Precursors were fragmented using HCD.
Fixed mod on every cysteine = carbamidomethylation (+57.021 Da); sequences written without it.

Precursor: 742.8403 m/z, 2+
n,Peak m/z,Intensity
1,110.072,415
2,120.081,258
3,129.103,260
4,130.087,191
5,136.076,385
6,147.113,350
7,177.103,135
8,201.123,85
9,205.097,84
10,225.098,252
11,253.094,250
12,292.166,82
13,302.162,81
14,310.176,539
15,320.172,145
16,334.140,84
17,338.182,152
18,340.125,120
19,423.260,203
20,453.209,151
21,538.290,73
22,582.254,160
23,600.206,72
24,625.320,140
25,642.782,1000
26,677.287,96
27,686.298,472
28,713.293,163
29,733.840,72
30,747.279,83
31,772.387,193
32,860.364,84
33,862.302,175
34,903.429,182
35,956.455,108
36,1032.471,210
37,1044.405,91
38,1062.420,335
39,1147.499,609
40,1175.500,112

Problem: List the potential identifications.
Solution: ISHN[Deamidated]EMFSDIYK
ID confidence: 0.99

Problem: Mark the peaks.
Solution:
642.78 y10++
1147.50 y9+
310.18 y2+
686.30 y11++
110.07 imm H
136.08 imm Y
147.11 y1+
1062.42 b9+
129.10 y1-H2O+
120.08 imm F
225.10 int SH
253.09 int HN[Deamidated]
1032.47 y8+
423.26 y3+
772.39 y6+
130.09 y1-NH3+
903.43 y7+
713.29 b6+
582.25 b5+
338.18 b3+
453.21 b4+
320.17 b3-H2O+
625.32 y5+
340.13 int SHN[Deamidated]
1175.50 b10+
677.29 y11-H2O++
1044.41 b9-H2O+
201.12 b2+
860.36 b7+
292.17 y2-H2O+
538.29 y4+
733.84 p-H2O++

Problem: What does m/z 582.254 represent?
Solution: The peak at m/z 582.254 is b5+: the first 5 residues (ISHNE), charge 1+.

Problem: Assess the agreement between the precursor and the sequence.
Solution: Using the theoretical m/z of 742.8399, one obtains an error of +0.5 ppm.